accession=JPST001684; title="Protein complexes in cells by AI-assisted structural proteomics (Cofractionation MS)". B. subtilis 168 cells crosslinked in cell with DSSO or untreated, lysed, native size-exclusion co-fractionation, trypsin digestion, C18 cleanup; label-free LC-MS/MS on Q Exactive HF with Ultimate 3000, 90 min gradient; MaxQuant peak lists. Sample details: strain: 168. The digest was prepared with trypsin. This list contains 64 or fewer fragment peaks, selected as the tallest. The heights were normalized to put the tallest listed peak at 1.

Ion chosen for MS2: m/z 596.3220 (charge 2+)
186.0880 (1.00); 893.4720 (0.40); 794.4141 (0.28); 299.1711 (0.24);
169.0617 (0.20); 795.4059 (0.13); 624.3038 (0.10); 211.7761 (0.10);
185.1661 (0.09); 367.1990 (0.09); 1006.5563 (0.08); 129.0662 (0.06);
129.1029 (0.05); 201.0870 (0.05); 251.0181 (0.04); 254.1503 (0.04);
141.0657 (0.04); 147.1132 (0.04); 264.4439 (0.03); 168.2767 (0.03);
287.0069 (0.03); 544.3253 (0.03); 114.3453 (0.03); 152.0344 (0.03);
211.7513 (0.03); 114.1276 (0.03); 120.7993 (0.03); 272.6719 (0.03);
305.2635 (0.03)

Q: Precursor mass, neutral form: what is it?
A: Evaluating 2 × (m/z − 1.00728) gives 1190.629 Da.

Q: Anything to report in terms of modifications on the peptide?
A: None to report.

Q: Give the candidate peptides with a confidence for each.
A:
* GQIVGLGAEGYK [confident]

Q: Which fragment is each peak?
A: {"int GA": 129.07, "y(1)-H2O": 129.10, "y(1)": 147.11, "b(2)-NH3": 169.06, "b(2)": 186.09, "int AE": 201.09, "b(3)": 299.17, "y(3)": 367.20, "y(6)": 624.30, "y(8)": 794.41, "y(9)": 893.47, "y(10)": 1006.56}

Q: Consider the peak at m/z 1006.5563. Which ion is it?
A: The peak at m/z 1006.5563 is y(10): the last 10 residues (IVGLGAEGYK), charge 1+.